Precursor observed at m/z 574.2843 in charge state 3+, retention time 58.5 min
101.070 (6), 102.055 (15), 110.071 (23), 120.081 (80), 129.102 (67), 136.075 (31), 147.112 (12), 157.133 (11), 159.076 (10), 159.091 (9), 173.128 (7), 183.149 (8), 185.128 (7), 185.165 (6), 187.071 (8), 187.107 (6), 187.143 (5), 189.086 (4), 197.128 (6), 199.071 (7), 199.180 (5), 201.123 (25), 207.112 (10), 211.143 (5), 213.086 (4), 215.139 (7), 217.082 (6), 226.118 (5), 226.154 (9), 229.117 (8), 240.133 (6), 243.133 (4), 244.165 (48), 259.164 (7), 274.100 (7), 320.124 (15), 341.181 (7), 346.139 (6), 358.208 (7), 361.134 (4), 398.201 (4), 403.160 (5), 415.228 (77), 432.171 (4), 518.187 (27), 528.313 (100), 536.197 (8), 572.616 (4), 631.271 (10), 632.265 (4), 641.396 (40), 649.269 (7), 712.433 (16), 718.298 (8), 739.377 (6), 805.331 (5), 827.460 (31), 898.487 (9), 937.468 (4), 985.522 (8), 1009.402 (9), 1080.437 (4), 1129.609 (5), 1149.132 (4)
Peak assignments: 528.31 = y5, 120.08 = immonium F, 415.23 = y4, 129.10 = y1-H2O, 244.17 = y2, 641.40 = y6, 827.46 = y8, 518.19 = b5-H2O, 201.12 = int LS, 712.43 = y7, 102.06 = a1, 320.12 = int FGD, 147.11 = y1, 157.13 = int AI-CO, 631.27 = b6-H2O, 159.08 = int SA, 226.15 = y2-H2O, 1009.40 = b10, 187.07 = int AD, 718.30 = b7-H2O, 985.52 = y10, 536.20 = b5, 229.12 = int DL, 274.10 = int SAD, 173.13 = int LS-CO, 358.21 = y3, 341.18 = y3-NH3, 199.07 = b2-H2O, 185.13 = int AI, 217.08 = b2, 346.14 = b3-H2O, 805.33 = b8-H2O, 403.16 = b4-H2O, 361.13 = int SSAD, 1080.44 = b11, 189.09 = a2, 398.20 = y4-NH3
First choice: ESFGDLSSADAILGNPK (prob. 99%)
Calculated monoisotopic mass: 1719.8315 Da
Precursor mass error: -0.3 ppm
Cleavages seen: 11 of 16
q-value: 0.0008
Protein's organism: Bos taurus
Observed mass: 1719.831 Da
Order not shown by the fragments: E1-S2, F3-D5, L6-S7, S8-A9

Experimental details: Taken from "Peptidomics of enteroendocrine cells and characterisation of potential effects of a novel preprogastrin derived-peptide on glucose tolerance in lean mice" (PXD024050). Taxon: Mus musculus. Undigested sample; no protease applied. Spectra were acquired on Q Exactive.